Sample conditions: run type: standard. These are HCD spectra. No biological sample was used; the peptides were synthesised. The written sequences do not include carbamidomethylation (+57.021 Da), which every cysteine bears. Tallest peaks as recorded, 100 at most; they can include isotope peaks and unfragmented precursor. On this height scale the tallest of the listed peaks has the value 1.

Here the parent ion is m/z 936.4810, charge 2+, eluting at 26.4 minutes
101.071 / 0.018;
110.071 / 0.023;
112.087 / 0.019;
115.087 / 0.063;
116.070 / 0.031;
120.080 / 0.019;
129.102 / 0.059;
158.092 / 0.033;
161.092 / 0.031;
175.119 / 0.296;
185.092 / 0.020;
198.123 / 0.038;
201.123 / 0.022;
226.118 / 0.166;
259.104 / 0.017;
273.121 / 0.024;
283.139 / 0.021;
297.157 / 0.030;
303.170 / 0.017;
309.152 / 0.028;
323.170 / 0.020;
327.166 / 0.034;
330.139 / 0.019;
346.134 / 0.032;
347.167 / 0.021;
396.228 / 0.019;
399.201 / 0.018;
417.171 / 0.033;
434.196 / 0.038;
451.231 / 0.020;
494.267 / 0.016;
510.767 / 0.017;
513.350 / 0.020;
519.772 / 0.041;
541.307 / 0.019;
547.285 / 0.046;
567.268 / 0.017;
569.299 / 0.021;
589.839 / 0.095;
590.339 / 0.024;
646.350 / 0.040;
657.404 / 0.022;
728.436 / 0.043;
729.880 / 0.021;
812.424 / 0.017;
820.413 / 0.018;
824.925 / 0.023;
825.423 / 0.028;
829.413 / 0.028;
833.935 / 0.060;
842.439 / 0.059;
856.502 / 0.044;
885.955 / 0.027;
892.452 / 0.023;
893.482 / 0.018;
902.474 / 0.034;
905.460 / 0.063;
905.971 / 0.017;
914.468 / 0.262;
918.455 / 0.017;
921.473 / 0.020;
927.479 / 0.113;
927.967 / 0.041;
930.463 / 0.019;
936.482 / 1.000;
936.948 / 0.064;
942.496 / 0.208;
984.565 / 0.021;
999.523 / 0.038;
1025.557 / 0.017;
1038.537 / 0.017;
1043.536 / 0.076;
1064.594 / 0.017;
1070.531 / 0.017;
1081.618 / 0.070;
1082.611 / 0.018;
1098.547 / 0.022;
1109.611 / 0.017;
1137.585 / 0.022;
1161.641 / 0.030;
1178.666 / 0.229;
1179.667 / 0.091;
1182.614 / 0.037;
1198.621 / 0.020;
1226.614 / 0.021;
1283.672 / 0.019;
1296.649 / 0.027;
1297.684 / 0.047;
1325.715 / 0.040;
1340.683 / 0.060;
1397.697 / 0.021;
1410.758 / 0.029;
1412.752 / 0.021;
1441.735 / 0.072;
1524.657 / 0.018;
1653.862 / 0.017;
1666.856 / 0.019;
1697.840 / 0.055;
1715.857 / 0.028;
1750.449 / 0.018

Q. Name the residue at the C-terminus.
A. Arginine [R].

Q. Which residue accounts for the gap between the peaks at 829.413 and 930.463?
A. The gap is 101.050, which matches threonine (T), residue mass 101.048.

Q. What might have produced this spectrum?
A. TSPQTGTRTPAQVLSGDR (99%)

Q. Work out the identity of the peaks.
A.
ion	m/z
immonium Q	101.071
immonium R-NH3	112.087
y1-NH3+	158.092
a2+	161.092
y1+	175.119
y2-NH3+	273.121
int. PAQ	297.157
int. PQT	327.166
y3-NH3+	330.139
y3+	347.167
y4-NH3+	417.171
y4+	434.196
y5+	547.285
y6+	646.350
y14++	729.880
b8+	829.413
y16-NH3++	833.935
y16++	842.439
y17++	885.955
p-H2O++	927.479
p-NH3++	927.967
b9+	930.463
p++	936.482
y9+	942.496
y10+	1043.536
b11+	1098.547
y11-NH3+	1182.614
a12+	1198.621
b12+	1226.614
y12-NH3+	1283.672
y13-NH3+	1340.683
y14-NH3+	1441.735
y16-NH3+	1666.856
b17+	1697.840

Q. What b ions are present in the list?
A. b8, b9, b11, b12 and b17.

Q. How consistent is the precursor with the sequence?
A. Referenced to the computed m/z of 936.4821, the error is -1.2 ppm.

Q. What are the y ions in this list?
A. y1, y3, y4, y5, y6, y9, y10, y14, y16 and y17.

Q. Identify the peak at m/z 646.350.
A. The ion y6+ gives the peak at m/z 646.350; it corresponds to the last 6 residues (VLSGDR), charge 1+.